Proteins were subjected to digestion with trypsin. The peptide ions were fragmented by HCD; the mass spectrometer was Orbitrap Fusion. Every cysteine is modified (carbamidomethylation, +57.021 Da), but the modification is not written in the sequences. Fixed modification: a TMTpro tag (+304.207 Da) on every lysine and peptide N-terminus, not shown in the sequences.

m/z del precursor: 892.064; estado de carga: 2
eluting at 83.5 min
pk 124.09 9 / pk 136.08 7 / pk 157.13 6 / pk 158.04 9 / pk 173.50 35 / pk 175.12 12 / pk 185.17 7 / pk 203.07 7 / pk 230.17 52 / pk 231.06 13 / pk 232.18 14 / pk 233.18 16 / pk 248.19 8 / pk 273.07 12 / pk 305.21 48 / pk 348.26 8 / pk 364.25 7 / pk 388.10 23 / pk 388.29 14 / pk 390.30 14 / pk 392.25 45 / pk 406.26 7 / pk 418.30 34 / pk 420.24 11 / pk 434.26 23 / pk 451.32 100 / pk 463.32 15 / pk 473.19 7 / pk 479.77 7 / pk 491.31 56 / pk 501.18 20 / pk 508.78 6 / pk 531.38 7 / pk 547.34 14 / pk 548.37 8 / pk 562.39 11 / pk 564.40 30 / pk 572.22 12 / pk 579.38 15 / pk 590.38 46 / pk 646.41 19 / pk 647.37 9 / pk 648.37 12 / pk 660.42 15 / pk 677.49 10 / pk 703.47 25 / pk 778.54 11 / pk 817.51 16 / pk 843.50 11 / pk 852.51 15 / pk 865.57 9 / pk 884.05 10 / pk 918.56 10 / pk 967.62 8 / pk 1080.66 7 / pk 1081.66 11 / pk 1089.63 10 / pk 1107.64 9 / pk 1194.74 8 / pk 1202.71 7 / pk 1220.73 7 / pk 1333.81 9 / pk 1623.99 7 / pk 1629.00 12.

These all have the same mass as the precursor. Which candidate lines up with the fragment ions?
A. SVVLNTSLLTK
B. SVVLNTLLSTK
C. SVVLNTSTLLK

Best fit: C

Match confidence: 99%
Annotated peaks: whole tag = 305.21, a1 = 364.25, b1 = 392.25, y1 = 451.32, a2 = 463.32, b2 = 491.31, a3 = 562.39, y2 = 564.40, b3 = 590.38, y3 = 677.49, b4 = 703.47, y4 = 778.54, b5 = 817.51, y5 = 865.57, b6 = 918.56, y7 = 1080.66